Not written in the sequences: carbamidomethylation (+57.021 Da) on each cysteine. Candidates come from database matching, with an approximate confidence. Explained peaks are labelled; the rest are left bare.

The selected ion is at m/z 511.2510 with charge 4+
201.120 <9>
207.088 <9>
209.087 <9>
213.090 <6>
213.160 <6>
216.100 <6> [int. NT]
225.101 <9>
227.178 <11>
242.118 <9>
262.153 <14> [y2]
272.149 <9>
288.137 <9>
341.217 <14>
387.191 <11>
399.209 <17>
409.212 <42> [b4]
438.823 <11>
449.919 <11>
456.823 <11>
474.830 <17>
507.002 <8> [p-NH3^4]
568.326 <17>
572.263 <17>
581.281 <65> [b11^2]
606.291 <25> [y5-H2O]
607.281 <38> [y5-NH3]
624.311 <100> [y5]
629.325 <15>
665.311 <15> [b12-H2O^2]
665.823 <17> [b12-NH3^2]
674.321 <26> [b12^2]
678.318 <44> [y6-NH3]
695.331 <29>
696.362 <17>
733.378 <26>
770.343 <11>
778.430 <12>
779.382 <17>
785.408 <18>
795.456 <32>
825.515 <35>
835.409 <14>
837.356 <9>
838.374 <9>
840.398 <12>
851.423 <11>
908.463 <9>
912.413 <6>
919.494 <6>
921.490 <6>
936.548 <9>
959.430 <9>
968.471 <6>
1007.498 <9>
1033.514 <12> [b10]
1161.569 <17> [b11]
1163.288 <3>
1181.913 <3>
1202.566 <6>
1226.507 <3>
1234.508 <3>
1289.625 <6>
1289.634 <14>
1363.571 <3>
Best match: LAHSLSHTGEQWANTFSR
Certainty: 90%
Theoretical neutral mass: 2040.9766 Da
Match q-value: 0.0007

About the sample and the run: The biological material was derived from Oncorhynchus mykiss. Sample conditions: material: posterior intestinal mucosa; treatment: Yersinia ruckeri biotype 2 (A7959-11) bath exposure; time: 3 days post exposure; extract: FASP tryptic digest. The protease here was trypsin. For these measurements the instrument was TripleTOF 5600.